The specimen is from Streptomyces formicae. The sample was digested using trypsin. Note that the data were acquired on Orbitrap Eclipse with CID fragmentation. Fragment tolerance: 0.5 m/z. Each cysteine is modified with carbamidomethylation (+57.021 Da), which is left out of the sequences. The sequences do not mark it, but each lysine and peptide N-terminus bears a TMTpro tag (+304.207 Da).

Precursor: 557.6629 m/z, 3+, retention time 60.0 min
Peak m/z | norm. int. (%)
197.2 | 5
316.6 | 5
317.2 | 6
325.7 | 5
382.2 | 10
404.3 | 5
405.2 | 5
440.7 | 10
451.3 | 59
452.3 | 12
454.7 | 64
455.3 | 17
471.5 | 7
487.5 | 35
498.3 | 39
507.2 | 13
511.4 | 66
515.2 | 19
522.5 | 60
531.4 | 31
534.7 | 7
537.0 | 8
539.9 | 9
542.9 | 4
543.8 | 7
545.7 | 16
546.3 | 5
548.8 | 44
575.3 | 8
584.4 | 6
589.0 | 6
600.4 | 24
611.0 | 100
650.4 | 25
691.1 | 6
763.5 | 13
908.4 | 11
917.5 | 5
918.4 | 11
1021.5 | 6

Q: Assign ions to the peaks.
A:
451.3,y1 +K
522.5,y2 +A
650.4,y3 +Q
325.7,y3++
763.5,y4 +L
382.2,y4++
405.2,b5++
908.4,b6 +V
454.7,b6++
1021.5,b7 +L
511.4,b7++
575.3,b8++ +Q
611.0,b9++ +A
589.0,y8-H2O++
452.3,y1 13C

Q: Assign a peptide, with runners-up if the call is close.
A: ATAM(ox)NVLQAK 99%

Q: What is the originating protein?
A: Peptide chain release factor 2 (prfB, A0A291Q8M4), residues 268 to 277.